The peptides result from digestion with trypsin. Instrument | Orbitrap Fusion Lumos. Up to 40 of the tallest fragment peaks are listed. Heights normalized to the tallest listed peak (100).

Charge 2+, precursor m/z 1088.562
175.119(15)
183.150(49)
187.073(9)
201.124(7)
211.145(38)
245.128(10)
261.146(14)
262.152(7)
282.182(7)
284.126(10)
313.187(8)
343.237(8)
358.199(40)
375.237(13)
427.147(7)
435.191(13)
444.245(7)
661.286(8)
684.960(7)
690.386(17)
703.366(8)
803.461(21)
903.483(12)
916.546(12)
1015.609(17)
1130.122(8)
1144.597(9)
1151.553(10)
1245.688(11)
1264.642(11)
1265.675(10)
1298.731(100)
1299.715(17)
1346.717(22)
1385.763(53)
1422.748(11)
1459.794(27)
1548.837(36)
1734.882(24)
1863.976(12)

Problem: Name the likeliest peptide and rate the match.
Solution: {"LAQEGEYSPADVILTVDISR": "99%"}

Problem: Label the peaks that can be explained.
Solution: 175.12 y1, 262.15 y2, 375.24 y3, 690.39 y6, 803.46 y7, 916.55 y8, 1015.61 y9, 1298.73 y12, 1385.76 y13, 1548.84 y14, 1734.88 y16, 313.19 b3, 245.13 y2-NH3, 187.07 internal EG, 201.12 internal TV, 284.13 internal PAD

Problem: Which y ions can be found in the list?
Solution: y1, y2, y3, y6, y7, y8, y9, y12, y13, y14 and y16.

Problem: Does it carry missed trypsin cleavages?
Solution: No missed sites.